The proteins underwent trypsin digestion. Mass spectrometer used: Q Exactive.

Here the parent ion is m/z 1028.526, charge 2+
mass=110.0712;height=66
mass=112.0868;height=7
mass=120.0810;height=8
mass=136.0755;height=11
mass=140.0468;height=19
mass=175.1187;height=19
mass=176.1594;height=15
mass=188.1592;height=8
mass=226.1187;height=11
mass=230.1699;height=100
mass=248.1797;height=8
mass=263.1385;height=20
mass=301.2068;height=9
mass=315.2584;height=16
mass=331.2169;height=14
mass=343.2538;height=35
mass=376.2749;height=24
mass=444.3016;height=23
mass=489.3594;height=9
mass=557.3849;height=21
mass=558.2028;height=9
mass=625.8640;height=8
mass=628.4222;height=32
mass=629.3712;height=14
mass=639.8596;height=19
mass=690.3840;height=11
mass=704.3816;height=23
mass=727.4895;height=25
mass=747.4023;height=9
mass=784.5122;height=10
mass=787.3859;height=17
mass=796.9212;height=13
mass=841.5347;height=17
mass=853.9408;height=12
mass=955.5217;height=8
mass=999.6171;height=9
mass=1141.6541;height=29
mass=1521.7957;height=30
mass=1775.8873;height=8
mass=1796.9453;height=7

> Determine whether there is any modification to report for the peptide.
Yes, the following: a TMT 6/10/11-plex tag on the N-terminus.

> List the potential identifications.
(tmt)-TLLAVGGWNHENANSPF [99%]

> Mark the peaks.
230.1699: cleaved tag, 110.0712: immonium H, 628.4222: b4, 1521.7957: b12, 1141.6541: b9, 727.4895: b5, 444.3016: b2, 704.3816: b11 2+, 557.3849: b3, 263.1385: y2, 639.8596: b10 2+, 841.5347: b7, 331.2169: b1, 796.9212: b13 2+, 853.9408: b14 2+, 784.5122: b6, 120.0810: immonium F, 1775.8873: b15-H2O